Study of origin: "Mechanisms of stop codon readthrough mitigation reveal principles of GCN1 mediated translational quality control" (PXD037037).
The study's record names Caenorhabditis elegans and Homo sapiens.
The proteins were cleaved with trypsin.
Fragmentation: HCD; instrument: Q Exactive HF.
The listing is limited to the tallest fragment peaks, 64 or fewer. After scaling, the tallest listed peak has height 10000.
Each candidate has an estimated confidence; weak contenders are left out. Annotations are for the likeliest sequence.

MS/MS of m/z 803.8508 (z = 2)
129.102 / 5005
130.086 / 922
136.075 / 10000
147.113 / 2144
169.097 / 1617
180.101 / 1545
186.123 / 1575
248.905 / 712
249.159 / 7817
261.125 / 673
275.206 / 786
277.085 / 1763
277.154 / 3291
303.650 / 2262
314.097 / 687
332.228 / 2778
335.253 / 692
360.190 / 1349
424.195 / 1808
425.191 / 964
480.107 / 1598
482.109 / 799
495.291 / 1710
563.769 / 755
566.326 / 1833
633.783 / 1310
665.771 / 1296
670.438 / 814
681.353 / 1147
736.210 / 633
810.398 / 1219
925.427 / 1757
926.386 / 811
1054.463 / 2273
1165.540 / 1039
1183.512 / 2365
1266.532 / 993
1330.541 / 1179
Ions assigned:
- 129.102: y1-18
- 130.086: y1-17
- 136.075: Imm-Y
- 147.113: y1
- 249.159: a2
- 261.125: internal-LM[+15.9949]
- 277.085: internal-M[+15.9949]E
- 277.154: b2
- 332.228: y2
- 360.190: b3-64
- 424.195: b3
- 495.291: y3
- 566.326: y4
- 665.771: y10^2
- 681.353: y5
- 810.398: y6
- 925.427: y7
- 1054.463: y8
- 1183.512: y9
- 1330.541: y10
Best candidate: YLM[+15.9949]EEDEDAYK[+57.0215]K - 0.75
Measured neutral mass: 1605.687 Da